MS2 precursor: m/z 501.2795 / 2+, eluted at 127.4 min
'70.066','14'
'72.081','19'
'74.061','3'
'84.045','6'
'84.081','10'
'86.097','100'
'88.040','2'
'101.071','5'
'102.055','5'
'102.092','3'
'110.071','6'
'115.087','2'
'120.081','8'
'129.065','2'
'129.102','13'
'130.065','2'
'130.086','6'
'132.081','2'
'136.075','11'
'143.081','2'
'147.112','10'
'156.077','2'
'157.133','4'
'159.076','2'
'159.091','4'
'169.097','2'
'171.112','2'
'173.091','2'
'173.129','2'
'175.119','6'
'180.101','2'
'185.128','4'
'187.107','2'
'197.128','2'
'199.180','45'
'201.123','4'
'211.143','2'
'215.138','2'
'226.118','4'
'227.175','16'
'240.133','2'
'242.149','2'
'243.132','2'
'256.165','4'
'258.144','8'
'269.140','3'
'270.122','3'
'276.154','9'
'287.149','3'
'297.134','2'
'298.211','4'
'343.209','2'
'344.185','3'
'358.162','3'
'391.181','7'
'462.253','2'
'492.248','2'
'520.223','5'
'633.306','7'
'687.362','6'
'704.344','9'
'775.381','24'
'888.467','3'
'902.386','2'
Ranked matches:
* LLAALEDEK: very high
Formula: C44H76N10O16
Precursor mass error: +0.4 ppm
Species: Danio rerio
Precursor neutral mass: 1000.544 Da
Order not fixed by the main ion series: none
Ion assignments: [(84.045, "imm(E-H2O)"), (84.081, "imm(K-NH3)"), (86.097, "imm(L/I)"), (88.040, "imm(D)"), (102.055, "imm(E)"), (115.087, "int AA-CO"), (129.102, "y1-H2O"), (130.086, "y1-NH3"), (143.081, "int AA"), (147.112, "y1"), (157.133, "int LA-CO"), (185.128, "int LA"), (199.180, "a2"), (215.138, "int LE-CO"), (227.175, "b2"), (243.132, "int LE"), (256.165, "int LAA"), (258.144, "y2-H2O"), (276.154, "y2"), (298.211, "b3"), (358.162, "int LED"), (391.181, "y3"), (520.223, "y4"), (633.306, "y5"), (704.344, "y6"), (775.381, "y7"), (888.467, "y8")]

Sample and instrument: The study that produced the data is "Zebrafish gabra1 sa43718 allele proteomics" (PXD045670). The material is from Danio rerio. TCA precipitation, PreOmics iST tryptic digestion, C18 nanoLC (180 min gradient), Q Exactive Plus DDA top10 positive mode, label-free spectral counts. Conditions of this sample: material: whole brain homogenate. The digesting enzyme was trypsin.